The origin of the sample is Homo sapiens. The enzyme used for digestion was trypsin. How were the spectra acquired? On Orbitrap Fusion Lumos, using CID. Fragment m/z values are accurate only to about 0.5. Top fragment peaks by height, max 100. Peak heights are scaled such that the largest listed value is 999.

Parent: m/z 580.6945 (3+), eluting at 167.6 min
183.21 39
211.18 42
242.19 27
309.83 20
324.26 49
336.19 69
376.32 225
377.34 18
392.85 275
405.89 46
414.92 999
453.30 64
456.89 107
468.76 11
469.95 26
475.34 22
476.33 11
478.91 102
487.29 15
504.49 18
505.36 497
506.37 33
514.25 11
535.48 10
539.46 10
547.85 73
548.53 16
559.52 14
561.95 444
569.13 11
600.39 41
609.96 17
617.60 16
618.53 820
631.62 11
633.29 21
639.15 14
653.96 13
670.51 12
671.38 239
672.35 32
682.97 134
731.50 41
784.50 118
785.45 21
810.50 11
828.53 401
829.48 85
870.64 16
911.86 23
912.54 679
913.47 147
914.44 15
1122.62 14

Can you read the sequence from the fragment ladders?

The 3+ precursor ion, m/z 580.6945, has neutral mass 1739.062 Da.

y ions: C-terminus first, starting mass water plus a proton (19.018):
y1 376.32: +357.30 = K(+229.16)
y2 505.36: +129.04 = E
y4 731.50: +226.14 = a gap, perhaps E + P, or L/I + L/I
y5 828.53: +97.03 = P
Subtracting the last y ion from MH+: 911.54 = residues not identified by this step

The b series is read from the N-terminus and starts from a proton (1.007):
b? 671.38: +670.37 = residues not identified by this step
b? 784.50: +113.12 = L/I
b? 912.54: +128.04 = Q

From these steps alone: (670.37 Da)LQP(226.14 Da)EK[+229.1629]. L = Leu or Ile.

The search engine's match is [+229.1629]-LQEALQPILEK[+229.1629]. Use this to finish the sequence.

670.37: [+229.1629]-LQEA, 670.385 by calculation
226.14: IL, 226.168 by calculation
Whole peptide: calculated 1739.060 Da, measured 1739.062.

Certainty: 99%
Ion assignments: 414.92 y5 2+, 618.53 b9 2+ or y3, 912.54 b6, 505.36 y2, 561.95 b8 2+, 828.53 y5, 392.85 b5 2+, 671.38 b4, 376.32 y1, 913.47 b6 13C, 682.97 b10 2+, 784.50 b5, 456.89 b6 2+, 478.91 y6 2+, 829.48 y5 13C, 336.19 b4 2+, 453.30 b2-H2O, 405.89 y5-H2O 2+, 731.50 y4, 506.37 y2 13C, 672.35 b4 13C, 469.95 y6-H2O 2+, 785.45 b5 13C, 309.83 y3 2+, 377.34 y1 13C